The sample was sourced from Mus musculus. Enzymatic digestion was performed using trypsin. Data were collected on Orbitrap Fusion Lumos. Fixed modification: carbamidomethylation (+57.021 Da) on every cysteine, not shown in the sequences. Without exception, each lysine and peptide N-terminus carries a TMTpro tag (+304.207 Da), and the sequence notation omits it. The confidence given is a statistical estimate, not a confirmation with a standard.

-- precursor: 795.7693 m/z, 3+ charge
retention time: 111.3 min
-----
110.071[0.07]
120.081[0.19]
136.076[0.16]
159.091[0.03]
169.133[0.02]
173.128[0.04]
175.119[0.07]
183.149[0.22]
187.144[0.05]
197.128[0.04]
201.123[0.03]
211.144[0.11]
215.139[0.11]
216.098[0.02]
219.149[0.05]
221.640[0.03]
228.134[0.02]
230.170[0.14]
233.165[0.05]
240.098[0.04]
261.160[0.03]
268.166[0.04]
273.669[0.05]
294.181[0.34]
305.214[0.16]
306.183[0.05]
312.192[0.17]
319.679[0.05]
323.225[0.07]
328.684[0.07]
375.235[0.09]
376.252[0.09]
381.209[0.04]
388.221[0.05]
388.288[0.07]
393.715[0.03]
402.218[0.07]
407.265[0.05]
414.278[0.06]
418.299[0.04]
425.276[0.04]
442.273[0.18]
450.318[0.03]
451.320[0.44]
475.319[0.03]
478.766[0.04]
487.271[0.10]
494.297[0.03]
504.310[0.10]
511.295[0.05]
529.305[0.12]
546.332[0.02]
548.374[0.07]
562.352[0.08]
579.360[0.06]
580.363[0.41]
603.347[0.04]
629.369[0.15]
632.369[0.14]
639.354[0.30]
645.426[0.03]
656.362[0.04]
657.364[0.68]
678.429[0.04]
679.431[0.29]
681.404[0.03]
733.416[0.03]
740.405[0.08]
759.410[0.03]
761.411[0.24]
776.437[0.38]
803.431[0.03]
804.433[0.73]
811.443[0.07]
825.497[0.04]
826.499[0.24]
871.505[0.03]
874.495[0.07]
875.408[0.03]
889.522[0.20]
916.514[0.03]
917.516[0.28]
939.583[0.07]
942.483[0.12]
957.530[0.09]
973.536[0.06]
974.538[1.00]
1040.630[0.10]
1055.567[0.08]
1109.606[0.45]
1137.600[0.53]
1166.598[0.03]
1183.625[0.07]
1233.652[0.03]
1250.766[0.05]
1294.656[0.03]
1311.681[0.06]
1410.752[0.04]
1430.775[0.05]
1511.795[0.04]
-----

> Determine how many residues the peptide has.
Peptide length = 18 residues.

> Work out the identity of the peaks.
175.119 = y1 | 375.235 = y3 | 603.347 = y5 | 740.405 = y6 | 811.443 = y7 | 942.483 = y8 | 1055.567 = y9 | 1183.625 = y10 | 1311.681 = y11 | 1410.752 = y12 | 1511.795 = y13 | 376.252 = b1 | 504.310 = b2 | 632.369 = b3 | 761.411 = b4 | 874.495 = b5 | 1166.598 = y10-NH3 | 1294.656 = y11-NH3 | 804.433 = y14-NH3++ | 957.530 = b6-H2O | 733.416 = a4 | 110.071 = imm. H | 305.214 = tag ion

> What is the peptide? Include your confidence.
AQQEITVQQLMAHLDSIR
Probability: 99%

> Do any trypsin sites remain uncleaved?
No missed sites.